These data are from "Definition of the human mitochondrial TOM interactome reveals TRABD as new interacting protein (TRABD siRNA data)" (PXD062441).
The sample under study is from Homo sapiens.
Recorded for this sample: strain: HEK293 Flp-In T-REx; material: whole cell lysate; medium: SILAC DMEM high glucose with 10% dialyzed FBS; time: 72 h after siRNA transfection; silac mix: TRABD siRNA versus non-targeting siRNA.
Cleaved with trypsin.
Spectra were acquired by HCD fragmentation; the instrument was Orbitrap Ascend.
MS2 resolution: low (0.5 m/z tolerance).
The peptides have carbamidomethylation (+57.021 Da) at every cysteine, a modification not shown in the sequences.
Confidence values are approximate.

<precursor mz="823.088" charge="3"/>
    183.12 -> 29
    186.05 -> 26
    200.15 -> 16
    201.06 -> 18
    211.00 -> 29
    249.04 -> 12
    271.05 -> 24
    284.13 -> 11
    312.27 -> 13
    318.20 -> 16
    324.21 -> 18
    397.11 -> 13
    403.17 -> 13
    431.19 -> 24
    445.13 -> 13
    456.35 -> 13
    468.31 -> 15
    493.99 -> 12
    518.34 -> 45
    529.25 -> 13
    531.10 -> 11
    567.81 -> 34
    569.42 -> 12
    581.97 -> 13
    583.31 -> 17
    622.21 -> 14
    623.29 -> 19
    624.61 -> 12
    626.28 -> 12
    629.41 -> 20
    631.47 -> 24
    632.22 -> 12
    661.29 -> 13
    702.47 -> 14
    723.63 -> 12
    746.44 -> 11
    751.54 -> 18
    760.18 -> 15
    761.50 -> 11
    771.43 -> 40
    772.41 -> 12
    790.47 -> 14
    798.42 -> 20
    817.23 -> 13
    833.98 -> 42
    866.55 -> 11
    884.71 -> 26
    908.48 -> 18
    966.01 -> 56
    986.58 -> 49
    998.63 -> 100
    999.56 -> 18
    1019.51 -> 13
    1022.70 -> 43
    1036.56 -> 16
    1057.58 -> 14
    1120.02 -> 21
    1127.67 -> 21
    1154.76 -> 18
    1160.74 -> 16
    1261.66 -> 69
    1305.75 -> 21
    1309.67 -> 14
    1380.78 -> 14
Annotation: 318.20 [y2 +YK[Label:13C(6)15N(2)]], 771.43 [y7], 908.48 [y8 +H], 1036.56 [y9 +Q], 1309.67 [y11 +CL], 1380.78 [y12 +A], 798.42 [y14^2 +SQ], 833.98 [y15^2 +A], 884.71 [y16^2 +T], 966.01 [y17^2 +Y], 1022.70 [y18^2 +L], 1127.67 [y20^2 +PI], 1019.51 [y9-17], 186.05 [a2], 817.23 [parent-18^3], 772.41 [y7 M+1]
ID: NVPILYTASQACLQHPDVAAYK[Label:13C(6)15N(2)]
Conf.: high, 99%
Formula: C104[13C]6H171N27[15N]2O33S
Calculated monoisotopic mass: 2466.2457 Da
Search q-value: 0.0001
Source protein: Catenin alpha-1 (CTNNA1, P35221)
Protein's organism: Homo sapiens
Neutral mass: 2466.242 Da
Residues the ladder does not order: N1-V2, P3-I4, S9-Q10, C12-L13, P16-A20, Y21-K22